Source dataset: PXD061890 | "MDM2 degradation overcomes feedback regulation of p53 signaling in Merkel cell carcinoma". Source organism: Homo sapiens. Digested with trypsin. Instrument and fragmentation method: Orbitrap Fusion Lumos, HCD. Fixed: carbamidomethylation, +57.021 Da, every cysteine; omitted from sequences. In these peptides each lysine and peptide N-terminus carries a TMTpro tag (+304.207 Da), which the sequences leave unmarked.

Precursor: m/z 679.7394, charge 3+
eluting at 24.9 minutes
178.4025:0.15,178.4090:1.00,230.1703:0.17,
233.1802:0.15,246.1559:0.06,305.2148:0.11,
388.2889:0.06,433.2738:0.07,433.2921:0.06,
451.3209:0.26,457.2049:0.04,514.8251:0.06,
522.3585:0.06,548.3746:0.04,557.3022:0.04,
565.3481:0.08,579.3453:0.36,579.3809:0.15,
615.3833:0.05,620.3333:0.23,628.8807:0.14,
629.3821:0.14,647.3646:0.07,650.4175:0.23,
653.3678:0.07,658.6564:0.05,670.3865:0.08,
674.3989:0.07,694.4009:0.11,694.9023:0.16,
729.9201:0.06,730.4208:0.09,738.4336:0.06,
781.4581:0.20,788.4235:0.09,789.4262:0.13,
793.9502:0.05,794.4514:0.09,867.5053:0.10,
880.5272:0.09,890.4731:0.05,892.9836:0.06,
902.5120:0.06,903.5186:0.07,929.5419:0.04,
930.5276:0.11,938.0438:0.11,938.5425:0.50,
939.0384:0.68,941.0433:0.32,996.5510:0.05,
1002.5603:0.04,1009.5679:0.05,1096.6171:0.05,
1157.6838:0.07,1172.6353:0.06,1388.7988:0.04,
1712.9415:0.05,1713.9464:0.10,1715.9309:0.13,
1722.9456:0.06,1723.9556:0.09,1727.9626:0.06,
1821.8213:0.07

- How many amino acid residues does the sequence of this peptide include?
  A total of 9 residues.

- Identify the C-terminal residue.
  K (lysine).

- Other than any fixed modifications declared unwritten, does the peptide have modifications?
  No reportable modification.

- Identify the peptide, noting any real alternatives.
  QKYEVMAQK 0.99

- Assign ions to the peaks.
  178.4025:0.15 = none,178.4090:1.00 = none,230.1703:0.17 = none,
233.1802:0.15 = none,246.1559:0.06 = none,305.2148:0.11 = whole tag,
388.2889:0.06 = none,433.2738:0.07 = b_1,433.2921:0.06 = b_2(2+),
451.3209:0.26 = y_1,457.2049:0.04 = none,514.8251:0.06 = b_3(2+),
522.3585:0.06 = none,548.3746:0.04 = none,557.3022:0.04 = none,
565.3481:0.08 = none,579.3453:0.36 = b_4(2+),579.3809:0.15 = y_2,
615.3833:0.05 = none,620.3333:0.23 = none,628.8807:0.14 = b_5(2+),
629.3821:0.14 = b_5(2+) 13C,647.3646:0.07 = none,650.4175:0.23 = y_3,
653.3678:0.07 = none,658.6564:0.05 = none,670.3865:0.08 = none,
674.3989:0.07 = none,694.4009:0.11 = b_6(2+),694.9023:0.16 = b_6(2+) 13C,
729.9201:0.06 = b_7(2+),730.4208:0.09 = b_7(2+) 13C,738.4336:0.06 = none,
781.4581:0.20 = y_4,788.4235:0.09 = none,789.4262:0.13 = none,
793.9502:0.05 = b_8(2+),794.4514:0.09 = y_8-NH3(2+),867.5053:0.10 = none,
880.5272:0.09 = y_5,890.4731:0.05 = none,892.9836:0.06 = none,
902.5120:0.06 = none,903.5186:0.07 = none,929.5419:0.04 = none,
930.5276:0.11 = none,938.0438:0.11 = none,938.5425:0.50 = none,
939.0384:0.68 = none,941.0433:0.32 = none,996.5510:0.05 = none,
1002.5603:0.04 = none,1009.5679:0.05 = y_6,1096.6171:0.05 = none,
1157.6838:0.07 = b_4,1172.6353:0.06 = y_7,1388.7988:0.04 = none,
1712.9415:0.05 = none,1713.9464:0.10 = none,1715.9309:0.13 = none,
1722.9456:0.06 = none,1723.9556:0.09 = none,1727.9626:0.06 = none,
1821.8213:0.07 = none

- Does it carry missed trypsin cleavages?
  Count: 1. Location: after K2.